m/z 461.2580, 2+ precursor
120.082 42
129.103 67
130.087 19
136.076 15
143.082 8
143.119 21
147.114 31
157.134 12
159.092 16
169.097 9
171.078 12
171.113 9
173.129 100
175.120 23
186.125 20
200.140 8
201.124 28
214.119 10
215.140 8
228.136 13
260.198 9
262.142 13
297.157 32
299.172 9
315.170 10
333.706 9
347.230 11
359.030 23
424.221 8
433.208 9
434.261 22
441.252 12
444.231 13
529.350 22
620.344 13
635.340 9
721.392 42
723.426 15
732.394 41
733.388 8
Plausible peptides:
1. SLTWSSLK (confident, 99%)
Mods: none | Chemical formula: C42H68N10O13 | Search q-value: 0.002 | Neutral mass: 920.501 Da
Marked peaks: a2 173.129, y1-H2O 129.103, y6 721.392, y1 147.114, b2 201.124, y4 434.261, y1-NH3 130.087, immonium W 159.092, y5 620.344, y3 347.230, y2 260.198

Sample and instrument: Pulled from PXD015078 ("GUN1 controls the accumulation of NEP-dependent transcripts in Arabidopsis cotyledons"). Sample organism: Arabidopsis thaliana. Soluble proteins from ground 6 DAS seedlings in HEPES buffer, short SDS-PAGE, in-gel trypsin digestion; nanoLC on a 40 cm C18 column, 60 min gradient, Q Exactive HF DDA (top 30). Conditions of this sample: strain: Col-0; genotype: wild type; material: seedlings (cotyledons); treatment: lincomycin; time: 6 days after sowing; extract: soluble protein fraction. The proteins had been digested by trypsin.